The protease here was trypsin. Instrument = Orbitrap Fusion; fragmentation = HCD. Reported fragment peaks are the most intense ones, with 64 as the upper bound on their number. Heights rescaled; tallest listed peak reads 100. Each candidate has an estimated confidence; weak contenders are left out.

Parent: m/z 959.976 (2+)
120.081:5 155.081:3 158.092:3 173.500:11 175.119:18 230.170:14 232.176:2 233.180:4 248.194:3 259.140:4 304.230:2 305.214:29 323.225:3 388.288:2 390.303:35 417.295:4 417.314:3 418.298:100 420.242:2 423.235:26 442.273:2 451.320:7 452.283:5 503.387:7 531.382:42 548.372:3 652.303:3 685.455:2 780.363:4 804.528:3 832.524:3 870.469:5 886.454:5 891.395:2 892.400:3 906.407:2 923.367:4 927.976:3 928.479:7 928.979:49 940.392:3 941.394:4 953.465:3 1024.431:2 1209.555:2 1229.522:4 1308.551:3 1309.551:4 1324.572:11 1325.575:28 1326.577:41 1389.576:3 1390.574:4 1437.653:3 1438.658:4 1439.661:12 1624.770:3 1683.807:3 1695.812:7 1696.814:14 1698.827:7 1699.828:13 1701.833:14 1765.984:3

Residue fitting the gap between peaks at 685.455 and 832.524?
The interval measures 147.069 and matches phenylalanine (F), residue mass 147.068.

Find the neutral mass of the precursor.
The m/z less the proton mass (1.00728), all multiplied by 2, is 1917.937 Da.

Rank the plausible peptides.
[TMTpro]-IIPGFM[Oxidation]C[Carbamidomethyl]QGGDFTR - near certain

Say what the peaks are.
{"y1": 175.12, "y3": 423.24, "y6": 652.30, "y7": 780.36, "y8": 940.39, "b1": 418.30, "b2": 531.38, "b4": 685.46, "b5": 832.52, "y1-17": 158.09, "y2-17": 259.14, "y8-17": 923.37, "y12-64": 1324.57, "y13-64": 1437.65, "a1": 390.30, "a2": 503.39, "a5": 804.53, "parent-64^2": 927.98, "int(PG)": 155.08, "imm. F": 120.08, "whole tag": 305.21, "y13-64+i": 1438.66}

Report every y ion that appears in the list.
y1, y3, y6, y7 and y8.

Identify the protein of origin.
Peptidyl-prolyl cis-trans isomerase A (Ppia, P10111), residues 56 to 69 (shared; other genes: 1).

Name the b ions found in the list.
b1, b2, b4 and b5.